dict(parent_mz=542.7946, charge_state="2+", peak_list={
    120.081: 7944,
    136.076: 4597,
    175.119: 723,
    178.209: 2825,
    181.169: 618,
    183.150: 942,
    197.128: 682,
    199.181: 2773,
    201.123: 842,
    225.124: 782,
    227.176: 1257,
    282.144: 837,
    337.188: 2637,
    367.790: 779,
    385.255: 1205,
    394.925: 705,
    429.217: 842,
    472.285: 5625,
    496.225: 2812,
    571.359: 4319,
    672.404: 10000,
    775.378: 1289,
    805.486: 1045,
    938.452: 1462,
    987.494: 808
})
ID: (pyro)-QLGMTVSPLR [almost certain, 99%]
Monoisotopic mass: 1083.5747 Da
Error: -0.0 ppm
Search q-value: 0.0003
Assignments: 175.119 is y1, 385.255 is y3, 472.285 is y4, 571.359 is y5, 672.404 is y6, 225.124 is b2, 282.144 is b3, 496.225 is b5-H2O, 197.128 is a2, 201.123 is int TV

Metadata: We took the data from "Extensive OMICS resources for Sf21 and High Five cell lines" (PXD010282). Organisms in this study: Spodoptera frugiperda and Trichoplusia ni. The sample: strain: High Five; material: cells; extract: tryptic peptides, high pH reversed-phase prefractionated; method: MaxQuant Andromeda peak list, HCD FTMS. Cleaved with trypsin. Note that fragments of known charge are reported as if singly charged.